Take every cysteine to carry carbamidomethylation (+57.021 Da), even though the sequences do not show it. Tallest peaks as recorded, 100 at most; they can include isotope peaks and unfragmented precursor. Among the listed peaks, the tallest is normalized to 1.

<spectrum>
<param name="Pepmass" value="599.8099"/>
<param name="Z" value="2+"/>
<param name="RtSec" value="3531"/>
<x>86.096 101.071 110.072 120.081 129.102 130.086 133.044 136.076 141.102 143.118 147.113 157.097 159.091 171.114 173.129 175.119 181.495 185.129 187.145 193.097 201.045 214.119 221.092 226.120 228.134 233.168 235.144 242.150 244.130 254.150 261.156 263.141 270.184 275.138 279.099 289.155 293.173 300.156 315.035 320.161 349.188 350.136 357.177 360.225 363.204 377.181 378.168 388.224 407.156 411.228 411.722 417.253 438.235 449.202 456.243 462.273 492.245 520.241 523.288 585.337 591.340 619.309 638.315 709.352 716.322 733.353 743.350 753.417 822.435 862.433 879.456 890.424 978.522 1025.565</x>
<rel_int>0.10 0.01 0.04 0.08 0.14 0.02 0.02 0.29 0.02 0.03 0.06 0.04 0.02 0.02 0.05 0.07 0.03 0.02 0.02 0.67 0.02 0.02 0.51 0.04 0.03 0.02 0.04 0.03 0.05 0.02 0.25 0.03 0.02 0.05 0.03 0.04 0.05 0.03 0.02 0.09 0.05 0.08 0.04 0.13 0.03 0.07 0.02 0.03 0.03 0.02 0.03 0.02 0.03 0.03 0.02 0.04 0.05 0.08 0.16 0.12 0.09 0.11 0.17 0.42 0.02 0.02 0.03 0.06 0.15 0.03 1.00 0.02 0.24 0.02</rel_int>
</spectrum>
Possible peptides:
* GYVGLADYVNK (firm)
Elemental formula: C55H83N13O17
Error: +1.9 ppm
Intensity explained: 77%
Bonds covered: 9 of 10
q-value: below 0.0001
Species: Toxoplasma gondii
Observed mass: 1197.605 Da
Order not fixed by the main ion series: G1-Y2
Identified fragments:
86.10 Imm-L/I
129.10 y1-18
130.09 y1-17
136.08 Imm-Y
143.12 internal-GL-28
147.11 y1
157.10 internal-VG
171.11 internal-GL
185.13 internal-LA
193.10 a2
214.12 internal-VN
221.09 b2
235.14 internal-YV-28
242.15 internal-GLA
244.13 y2-17
261.16 y2
263.14 internal-YV
279.10 internal-DY
300.16 internal-LAD
320.16 b3
349.19 a4
350.14 internal-ADY
357.18 internal-GLAD
360.23 y3
377.18 b4
378.17 internal-DYV
411.72 y7^2
449.20 internal-ADYV
523.29 y4
638.32 y5
709.35 y6
822.44 y7
862.43 y8-17
879.46 y8
978.52 y9

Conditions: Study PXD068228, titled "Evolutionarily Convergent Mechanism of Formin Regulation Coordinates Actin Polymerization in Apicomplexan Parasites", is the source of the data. Material from Toxoplasma gondii ME49 was analysed. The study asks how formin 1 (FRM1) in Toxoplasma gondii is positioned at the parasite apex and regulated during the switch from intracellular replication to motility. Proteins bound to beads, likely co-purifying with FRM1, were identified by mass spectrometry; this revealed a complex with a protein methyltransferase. Experimental condition: strain: ME49; extract: in-gel tryptic digest. Protein cleavage by trypsin. Measurements were performed with Orbitrap Eclipse as the instrument.